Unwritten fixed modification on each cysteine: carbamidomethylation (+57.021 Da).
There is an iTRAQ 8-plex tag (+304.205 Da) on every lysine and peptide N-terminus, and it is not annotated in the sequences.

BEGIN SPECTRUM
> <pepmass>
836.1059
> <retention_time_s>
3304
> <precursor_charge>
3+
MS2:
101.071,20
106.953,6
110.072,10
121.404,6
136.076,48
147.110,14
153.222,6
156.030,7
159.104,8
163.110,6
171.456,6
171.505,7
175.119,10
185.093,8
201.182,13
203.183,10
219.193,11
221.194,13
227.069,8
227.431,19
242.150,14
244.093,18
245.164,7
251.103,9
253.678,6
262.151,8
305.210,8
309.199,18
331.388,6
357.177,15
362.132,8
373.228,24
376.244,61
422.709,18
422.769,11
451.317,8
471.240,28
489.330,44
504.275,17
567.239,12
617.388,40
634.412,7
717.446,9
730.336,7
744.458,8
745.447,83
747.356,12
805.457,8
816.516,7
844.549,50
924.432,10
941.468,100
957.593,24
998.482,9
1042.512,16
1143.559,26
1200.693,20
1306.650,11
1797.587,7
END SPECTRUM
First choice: ALQQVIQDYTTPPNEELSR
Certainty: 99%
PTMs: only the fixed ones | Calculated mass: 2505.3018 Da | Precursor mass error: -2.4 ppm | Bond coverage: 14 of 18 | Protein match: Translation initiation factor eIF2B subunit delta (EIF2B4, A0A8C2P2C5) | Location: 254-272 | Species: Capra hircus
Annotation:
101.071,Imm-Q
136.076,Imm-Y
175.119,y1
242.150,int LQ
244.093,int QD
262.151,y2
305.210,cleaved tag
357.177,int IQD
376.244,b1
422.709,y7(2+)
471.240,y8(2+)
489.330,b2
504.275,y4
567.239,int PPNEE
617.388,b3
730.336,y6-17
745.447,b4
747.356,y6
924.432,y8-17
941.468,y8
957.593,b6
1042.512,y9
1143.559,y10
1200.693,b8
1306.650,y11

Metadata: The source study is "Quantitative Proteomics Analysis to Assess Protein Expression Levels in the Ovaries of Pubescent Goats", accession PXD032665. Biological source: Capra hircus. Conditions of this sample: strain: Anhui white goat; material: ovary; itraq mix: prepubertal and pubertal ovaries. Enzyme: trypsin. The measurements were made on Q Exactive HF.